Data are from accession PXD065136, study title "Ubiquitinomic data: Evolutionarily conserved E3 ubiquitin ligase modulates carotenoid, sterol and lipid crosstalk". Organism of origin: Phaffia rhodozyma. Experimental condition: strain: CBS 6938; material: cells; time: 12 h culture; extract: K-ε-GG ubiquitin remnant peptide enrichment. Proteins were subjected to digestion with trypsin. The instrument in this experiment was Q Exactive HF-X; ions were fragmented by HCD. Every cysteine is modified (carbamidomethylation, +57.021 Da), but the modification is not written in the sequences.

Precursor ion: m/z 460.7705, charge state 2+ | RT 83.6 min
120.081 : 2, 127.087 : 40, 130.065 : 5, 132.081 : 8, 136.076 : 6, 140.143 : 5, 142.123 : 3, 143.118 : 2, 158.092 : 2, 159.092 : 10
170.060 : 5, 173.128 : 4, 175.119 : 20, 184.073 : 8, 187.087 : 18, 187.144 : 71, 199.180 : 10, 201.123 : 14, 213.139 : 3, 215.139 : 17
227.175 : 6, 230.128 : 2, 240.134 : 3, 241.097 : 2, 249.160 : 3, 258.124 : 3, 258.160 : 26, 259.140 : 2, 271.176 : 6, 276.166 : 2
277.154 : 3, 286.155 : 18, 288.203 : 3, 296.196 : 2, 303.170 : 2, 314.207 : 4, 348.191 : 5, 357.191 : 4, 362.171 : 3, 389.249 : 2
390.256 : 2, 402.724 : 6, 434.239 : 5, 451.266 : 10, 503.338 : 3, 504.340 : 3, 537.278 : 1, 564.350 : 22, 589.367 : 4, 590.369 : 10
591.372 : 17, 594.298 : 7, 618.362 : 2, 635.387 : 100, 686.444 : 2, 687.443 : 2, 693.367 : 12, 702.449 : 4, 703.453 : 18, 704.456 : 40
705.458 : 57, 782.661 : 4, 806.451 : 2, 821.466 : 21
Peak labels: y1 175.12 | y2 288.20 | y3 451.27 | y4 564.35 | y5 635.39 | y6 821.47 | b2 286.16 | b3 357.19 | y1-NH3 158.09 | y2-NH3 271.18 | y3-NH3 434.24 | y5-NH3 618.36 | y6-NH3(2+) 402.72 | a2 258.16 | internal ALY 348.19 | immonium Y 136.08 | immonium W 159.09
Best match: VWALYLR
Confidence: 99%
Modifications: none
Chemical formula: C46H69N11O9
Explained intensity: 38%
Cleavages seen: 6 of 6
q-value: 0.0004